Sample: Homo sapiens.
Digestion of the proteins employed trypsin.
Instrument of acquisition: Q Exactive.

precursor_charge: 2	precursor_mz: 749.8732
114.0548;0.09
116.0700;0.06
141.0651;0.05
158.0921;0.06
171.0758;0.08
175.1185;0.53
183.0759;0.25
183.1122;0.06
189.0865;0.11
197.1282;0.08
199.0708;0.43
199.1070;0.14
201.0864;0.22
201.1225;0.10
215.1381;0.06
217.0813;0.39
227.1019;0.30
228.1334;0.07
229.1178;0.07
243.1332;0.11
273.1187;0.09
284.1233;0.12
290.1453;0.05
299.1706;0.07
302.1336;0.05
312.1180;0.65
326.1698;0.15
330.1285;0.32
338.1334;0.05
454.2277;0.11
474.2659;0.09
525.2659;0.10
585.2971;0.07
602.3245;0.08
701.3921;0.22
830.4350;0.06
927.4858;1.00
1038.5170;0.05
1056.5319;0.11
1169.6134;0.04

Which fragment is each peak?
y1 +R (175.1185) | y2 +D (290.1453) | y4 +AI (474.2659) | y5 +Q (602.3245) | y6 +V (701.3921) | y7 +E (830.4350) | y8 +P (927.4858) | y9 +E (1056.5319) | y10 +L (1169.6134) | b1 +(ac)-A (114.0548) | b2 +S (201.0864) | b3 +E (330.1285) | y1-NH3 (158.0921) | y2-NH3 (273.1187) | y5-NH3 (585.2971) | y9-H2O (1038.5170) | b2-H2O (183.0759) | b3-H2O (312.1180) | a3 (302.1336) | int(SE-CO) (189.0865) | int(SE-H2O) (199.0708) | int(EP-CO) (199.1070) | int(EV-CO) (201.1225) | int(EL-CO) (215.1381) | int(SE) (217.0813) | int(EP) (227.1019) | int(VQ) (228.1334) | int(EV) (229.1178) | int(EL) (243.1332) | int(VQA) (299.1706) | int(PEV) (326.1698) | int(PEVQ) (454.2277) | int(PEVQA) (525.2659)

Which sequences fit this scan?
(ac)-ASELEPEVQAIDR (prob. 99%)